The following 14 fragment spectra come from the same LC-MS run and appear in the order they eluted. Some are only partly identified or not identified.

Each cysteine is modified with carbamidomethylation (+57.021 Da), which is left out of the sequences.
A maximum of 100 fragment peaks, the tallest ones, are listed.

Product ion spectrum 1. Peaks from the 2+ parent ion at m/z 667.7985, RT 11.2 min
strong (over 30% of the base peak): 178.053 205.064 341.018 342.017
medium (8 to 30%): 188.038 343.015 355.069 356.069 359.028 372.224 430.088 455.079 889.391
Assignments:
205.064: b2
372.224: y4
889.391: y9
Match: GM(+15.99)IQDGDETPAGK
Confidence: 90%
Modifications: oxidation on M2; Explained intensity: 16%; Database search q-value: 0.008; Observed mass: 1333.582 Da; Stretches of unproven order: G1-M2, I3-Q4, D5-T9, P10-K13

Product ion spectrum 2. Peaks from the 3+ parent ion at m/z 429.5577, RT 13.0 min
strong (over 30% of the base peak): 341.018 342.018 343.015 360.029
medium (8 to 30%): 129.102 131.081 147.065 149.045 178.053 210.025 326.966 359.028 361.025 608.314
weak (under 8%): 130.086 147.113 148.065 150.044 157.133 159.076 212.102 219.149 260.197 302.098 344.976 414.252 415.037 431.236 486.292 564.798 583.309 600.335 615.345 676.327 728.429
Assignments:
129.102: y1-H2O
130.086: y1-NH3
131.081: a2
147.113: y1
159.076: b2
212.102: b3-H2O
260.197: y2
414.252: y7++
486.292: y4
564.798: y10++
583.309: y5-NH3
600.335: y5
608.314: y11++
728.429: y6
Match: ASADDVKNPELK
Confidence: 90%
Modifications: none; Explained intensity: 17%; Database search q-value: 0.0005; Observed mass: 1285.651 Da; Stretches of unproven order: A3-D5, P9-E10

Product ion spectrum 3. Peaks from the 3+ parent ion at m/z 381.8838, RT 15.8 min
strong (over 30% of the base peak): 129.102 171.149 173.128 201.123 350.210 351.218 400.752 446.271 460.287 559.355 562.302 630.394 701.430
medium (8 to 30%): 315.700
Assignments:
129.102: y1-H2O
315.700: y6++
351.218: y7++
400.752: y8++
460.287: y4
559.355: y5
630.394: y6
701.430: y7
Match: EDVVAAVANKK
Confidence: 99%
Modifications: none; Explained intensity: 52%; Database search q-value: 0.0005; Observed mass: 1142.630 Da; Stretches of unproven order: E1-V3, A8-K11

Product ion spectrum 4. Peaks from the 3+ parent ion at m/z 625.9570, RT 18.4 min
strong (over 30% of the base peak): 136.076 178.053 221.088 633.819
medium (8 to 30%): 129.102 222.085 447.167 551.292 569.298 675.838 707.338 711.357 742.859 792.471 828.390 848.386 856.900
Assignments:
136.076: imm Y
551.292: y5
569.298: y10++
633.819: y11++
707.338: y12++
742.859: y13++
792.471: y7
828.390: y15++
848.386: y16-NH3++
856.900: y16++
Match: YGGNAM(+15.99)ESEELKTGFAR
Confidence: 99%
Modifications: oxidation on M6; Explained intensity: 63%; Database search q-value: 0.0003; Observed mass: 1874.849 Da; Stretches of unproven order: G3-N4, S8-E10, L11-K12, T13-R17

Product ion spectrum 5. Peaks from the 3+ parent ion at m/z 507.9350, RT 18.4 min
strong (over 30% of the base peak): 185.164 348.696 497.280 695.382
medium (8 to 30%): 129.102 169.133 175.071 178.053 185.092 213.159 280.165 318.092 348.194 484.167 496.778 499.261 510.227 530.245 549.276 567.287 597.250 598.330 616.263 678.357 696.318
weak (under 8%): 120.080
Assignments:
129.102: y1-H2O
185.092: internal-PS
185.164: a2
213.159: b2
318.092: internal-SDD
348.194: y6++
496.778: y9++
499.261: y4
530.245: b5
549.276: internal-PVTNH
598.330: y5
678.357: y6-NH3
695.382: y6
696.318: b7-H2O
Match: LVSDDPSLPVTNHK
Confidence: 90%
Modifications: none; Explained intensity: 65%; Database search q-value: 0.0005; Observed mass: 1520.783 Da; Stretches of unproven order: L1-V2, S3-D5, P6-L8, T11-K14

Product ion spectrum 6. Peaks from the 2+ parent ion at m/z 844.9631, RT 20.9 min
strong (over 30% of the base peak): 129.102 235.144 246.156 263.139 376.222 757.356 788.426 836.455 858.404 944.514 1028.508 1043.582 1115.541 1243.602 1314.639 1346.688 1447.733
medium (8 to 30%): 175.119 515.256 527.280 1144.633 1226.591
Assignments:
175.119: y1
527.280: b5-H2O
788.426: y7
836.455: precursor-NH3++
944.514: y9
1043.582: y10
1144.633: y11
1346.688: y13
1447.733: y14
Match: KITSDTVGVGLTNEVR
Confidence: 90%
Modifications: none; Explained intensity: 36%; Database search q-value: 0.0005; Observed mass: 1687.912 Da; Stretches of unproven order: K1-I2, S4-D5, G8-V9, G10-V15
Likely co-fragmented peptide: VYLAQSGLTGANGPDAR/2 at m/z 845.43, with y2 246.156, b2 263.139, b3 376.222, y5 515.256, y8 757.356, y9 858.404, y11 1028.508, y12 1115.541, y13 1243.602, y14 1314.639

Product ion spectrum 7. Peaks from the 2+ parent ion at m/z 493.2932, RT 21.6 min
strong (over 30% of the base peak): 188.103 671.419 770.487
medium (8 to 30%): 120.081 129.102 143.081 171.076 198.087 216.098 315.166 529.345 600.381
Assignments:
143.081: internal-AA
188.103: a2
198.087: b2-H2O
216.098: b2
315.166: b3
529.345: y5
600.381: y6
671.419: y7
770.487: y8
Match: NTVAAGLLAR
Confidence: 90%
Modifications: none; Explained intensity: 83%; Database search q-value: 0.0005; Observed mass: 984.572 Da; Stretches of unproven order: N1-T2, G6-R10

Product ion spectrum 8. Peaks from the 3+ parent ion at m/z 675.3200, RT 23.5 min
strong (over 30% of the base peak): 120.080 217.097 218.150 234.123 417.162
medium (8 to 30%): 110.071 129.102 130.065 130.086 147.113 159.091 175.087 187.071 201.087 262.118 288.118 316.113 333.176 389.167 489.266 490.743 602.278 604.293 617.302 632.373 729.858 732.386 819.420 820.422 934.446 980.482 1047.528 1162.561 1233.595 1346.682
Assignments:
120.080: imm F
129.102: y1-H2O
130.086: y1-NH3
147.113: y1
187.071: internal-DA
201.087: internal-AE
218.150: y2
234.123: a2
262.118: b2
288.118: internal-TDA
316.113: internal-DAE
333.176: y3
417.162: internal-TDAE
489.266: y5
604.293: y6
617.302: y12++
732.386: y7
819.420: y8
934.446: y9
1047.528: y10
1162.561: y11
1233.595: y12
1346.682: y13
Match: NFTDAEIADLDSKDGVDAK
Confidence: 99%
Modifications: none; Explained intensity: 73%; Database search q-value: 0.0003; Observed mass: 2022.938 Da; Stretches of unproven order: N1-F2, T3-E6, G15-V16

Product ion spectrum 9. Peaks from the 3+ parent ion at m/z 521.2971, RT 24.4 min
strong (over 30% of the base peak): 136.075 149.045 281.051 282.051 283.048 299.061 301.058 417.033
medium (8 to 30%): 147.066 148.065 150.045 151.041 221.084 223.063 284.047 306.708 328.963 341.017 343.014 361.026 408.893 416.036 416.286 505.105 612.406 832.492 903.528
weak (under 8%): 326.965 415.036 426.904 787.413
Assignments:
136.075: imm Y
306.708: y6++
416.286: y4
612.406: y6
787.413: b8
832.492: y8
903.528: y9
Match: M(+15.99)KNGVLAGYPVVGIK
Confidence: 90%
Modifications: oxidation on M1; Explained intensity: 14%; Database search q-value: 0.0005; Observed mass: 1560.869 Da; Stretches of unproven order: M1-L6, P10-V11, V12-K15

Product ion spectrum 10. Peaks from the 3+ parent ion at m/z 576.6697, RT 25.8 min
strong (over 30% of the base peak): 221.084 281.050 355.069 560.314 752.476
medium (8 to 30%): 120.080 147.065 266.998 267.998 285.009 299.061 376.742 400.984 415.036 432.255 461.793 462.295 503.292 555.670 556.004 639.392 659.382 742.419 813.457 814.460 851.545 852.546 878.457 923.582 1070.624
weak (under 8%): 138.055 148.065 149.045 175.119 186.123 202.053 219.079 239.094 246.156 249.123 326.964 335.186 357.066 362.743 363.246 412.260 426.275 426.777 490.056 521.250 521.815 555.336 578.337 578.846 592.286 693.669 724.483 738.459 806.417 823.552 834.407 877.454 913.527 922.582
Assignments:
175.119: y1
376.742: b7++
426.275: b8++
432.255: y4
461.793: b9++
503.292: y5
555.336: precursor-CH4SO+++
560.314: y6
639.392: b6
659.382: y7
724.483: a7
742.419: y8-CH4SO
752.476: b7
806.417: y8
813.457: y9-CH4SO
814.460: y9-CH4SO M+1
823.552: a8
851.545: b8
877.454: y9
922.582: b9
Match: LRQGLALVAM(+15.99)VGAGVTR
Confidence: 99%
Modifications: oxidation on M10; Explained intensity: 34%; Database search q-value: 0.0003; Observed mass: 1726.987 Da; Stretches of unproven order: L1-A6, G14-T16

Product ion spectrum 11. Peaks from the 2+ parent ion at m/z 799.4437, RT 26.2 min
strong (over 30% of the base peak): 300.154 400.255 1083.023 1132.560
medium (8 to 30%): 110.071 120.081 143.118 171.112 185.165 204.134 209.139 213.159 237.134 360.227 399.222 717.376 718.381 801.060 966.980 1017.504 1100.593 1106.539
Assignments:
143.118: a2
171.112: b2
204.134: y2
300.154: b3
399.222: b4
400.255: y4
1100.593: y12
Match: GLEVVDSGAAISVPVGK
Confidence: 90%
Modifications: none; Explained intensity: 35%; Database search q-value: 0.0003; Observed mass: 1596.873 Da; Stretches of unproven order: G1-L2, D6-V13, P14-V15, G16-K17

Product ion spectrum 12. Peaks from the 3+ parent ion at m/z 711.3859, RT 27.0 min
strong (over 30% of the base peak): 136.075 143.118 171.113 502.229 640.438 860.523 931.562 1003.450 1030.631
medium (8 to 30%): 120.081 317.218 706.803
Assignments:
136.075: imm Y
143.118: a2
171.113: b2
317.218: y3
502.229: b9++
640.438: y6
860.523: y8
931.562: y9
1003.450: b9
1030.631: y10
Match: GIEEQM(+15.99)KNGVVAGYPLIGLK
Confidence: 45%
Not ruled out: GIEEQM(+15.99)KNGVVAGYPLLGLK, 45%
Observed mass: 2131.136 Da

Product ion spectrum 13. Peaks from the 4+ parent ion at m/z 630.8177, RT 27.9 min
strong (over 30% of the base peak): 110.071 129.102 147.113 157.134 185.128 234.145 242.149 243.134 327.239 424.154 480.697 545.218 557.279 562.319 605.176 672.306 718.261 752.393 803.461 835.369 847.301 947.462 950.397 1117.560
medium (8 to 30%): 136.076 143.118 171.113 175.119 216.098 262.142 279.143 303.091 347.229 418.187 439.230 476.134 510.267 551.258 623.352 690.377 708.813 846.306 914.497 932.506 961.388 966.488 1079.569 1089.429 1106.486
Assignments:
110.071: imm H
136.076: imm Y
157.134: a2
175.119: y1
185.128: b2
242.149: b3
279.143: y5++
418.187: y7++
557.279: y5
672.306: y6
835.369: y7
950.397: y8
1106.486: y10
Match: ALGLPVDHIDVGGGLGVDYDGTHSR
Confidence: 90%
Modifications: none; Explained intensity: 35%; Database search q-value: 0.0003; Observed mass: 2519.242 Da; Stretches of unproven order: A1-L2, L4-L15, G16-V17, G21-S24

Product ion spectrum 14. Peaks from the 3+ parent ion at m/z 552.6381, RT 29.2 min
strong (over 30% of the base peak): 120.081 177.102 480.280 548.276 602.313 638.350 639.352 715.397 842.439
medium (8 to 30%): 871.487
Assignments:
120.081: imm F
480.280: y4
602.313: b6
638.350: y6
715.397: b7
842.439: y8
871.487: b9
Match: KGDTVTLVGFGTFSVK
Confidence: 90%
Modifications: none; Explained intensity: 78%; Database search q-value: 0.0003; Observed mass: 1654.892 Da; Stretches of unproven order: K1-T6, G11-T12, F13-K16

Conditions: The sample: material: biological traces on historical clothing; extract: SDS-PAGE single band, trypsin digest. Proteolysis: trypsin. The instrument in this experiment was Orbitrap Astral.